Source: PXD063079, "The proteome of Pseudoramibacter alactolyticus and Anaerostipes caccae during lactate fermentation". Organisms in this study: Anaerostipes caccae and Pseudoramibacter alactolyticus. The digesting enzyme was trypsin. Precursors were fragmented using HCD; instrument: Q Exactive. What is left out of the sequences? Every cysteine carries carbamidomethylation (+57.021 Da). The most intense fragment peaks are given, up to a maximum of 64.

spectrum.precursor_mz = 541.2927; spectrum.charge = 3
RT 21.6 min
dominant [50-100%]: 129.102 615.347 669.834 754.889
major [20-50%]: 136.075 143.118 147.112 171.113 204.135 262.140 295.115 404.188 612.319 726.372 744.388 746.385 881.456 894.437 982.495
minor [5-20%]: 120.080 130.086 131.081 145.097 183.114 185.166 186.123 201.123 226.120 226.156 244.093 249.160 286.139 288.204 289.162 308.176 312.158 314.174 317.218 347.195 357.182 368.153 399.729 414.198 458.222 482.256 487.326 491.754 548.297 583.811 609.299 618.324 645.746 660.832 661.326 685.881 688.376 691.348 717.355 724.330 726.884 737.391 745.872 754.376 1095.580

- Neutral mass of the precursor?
  The neutral mass is 1620.856 Da, from (m/z − 1.00728) × 3.

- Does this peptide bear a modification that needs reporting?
  No reportable modification.

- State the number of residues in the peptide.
  The peptide is 16 residues long.

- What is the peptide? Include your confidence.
  - IGIDGALTHEPAGKDK [confident, 99%]

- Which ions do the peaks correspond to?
  129.102 -> y1-H2O+; 130.086 -> y1-NH3+; 143.118 -> a2+; 147.112 -> y1+; 171.113 -> b2+; 186.123 -> internal-GK; 226.120 -> internal-PAG; 244.093 -> internal-DGA; 262.140 -> y2+; 286.139 -> internal-GID; 308.176 -> y6++; 491.754 -> y9++; 548.297 -> y10++; 583.811 -> y11++; 612.319 -> y12++; 615.347 -> y6+; 660.832 -> y13-H2O++; 661.326 -> y13-NH3++; 669.834 -> y13++; 726.372 -> y14++; 744.388 -> y7+; 745.872 -> y15-H2O++; 746.385 -> y15-NH3++; 754.889 -> y15++; 881.456 -> y8+; 982.495 -> y9+; 1095.580 -> y10+